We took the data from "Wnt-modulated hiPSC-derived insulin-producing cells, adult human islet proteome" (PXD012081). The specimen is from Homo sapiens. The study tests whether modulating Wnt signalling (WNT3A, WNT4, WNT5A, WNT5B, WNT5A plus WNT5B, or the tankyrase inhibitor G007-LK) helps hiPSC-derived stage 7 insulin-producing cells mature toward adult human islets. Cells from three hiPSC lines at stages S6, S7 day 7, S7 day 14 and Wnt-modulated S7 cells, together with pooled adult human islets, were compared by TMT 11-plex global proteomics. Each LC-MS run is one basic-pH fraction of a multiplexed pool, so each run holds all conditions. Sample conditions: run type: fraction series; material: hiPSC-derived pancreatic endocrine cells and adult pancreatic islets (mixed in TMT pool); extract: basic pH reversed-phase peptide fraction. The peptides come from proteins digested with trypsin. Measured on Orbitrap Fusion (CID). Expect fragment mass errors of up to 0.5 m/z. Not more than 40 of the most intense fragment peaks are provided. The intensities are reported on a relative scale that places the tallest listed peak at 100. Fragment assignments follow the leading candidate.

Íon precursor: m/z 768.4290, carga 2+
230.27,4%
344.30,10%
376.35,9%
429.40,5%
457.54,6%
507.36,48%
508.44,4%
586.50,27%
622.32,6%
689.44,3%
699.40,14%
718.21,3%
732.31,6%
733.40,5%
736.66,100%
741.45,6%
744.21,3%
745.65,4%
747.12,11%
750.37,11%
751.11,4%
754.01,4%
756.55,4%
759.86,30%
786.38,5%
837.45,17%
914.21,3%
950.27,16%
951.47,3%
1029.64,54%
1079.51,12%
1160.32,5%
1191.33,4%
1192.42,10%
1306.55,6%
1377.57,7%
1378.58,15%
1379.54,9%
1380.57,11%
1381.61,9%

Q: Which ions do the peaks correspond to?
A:
344.30,b1
376.35,y1
429.40,a2
507.36,y2
508.44,y2 13C
586.50,b3
622.32,y3
699.40,b4
732.31,y4-H2O
750.37,y4
786.38,b5
837.45,y5
950.27,y6
1029.64,b7
1079.51,y7
1192.42,y8

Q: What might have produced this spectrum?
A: (+229.16)-NLELSQDMK(+229.16) (0.99)

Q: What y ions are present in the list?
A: y1, y2, y3, y4, y5, y6, y7 and y8.

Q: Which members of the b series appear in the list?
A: b1, b3, b4, b5 and b7.

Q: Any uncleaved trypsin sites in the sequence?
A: Count: 0.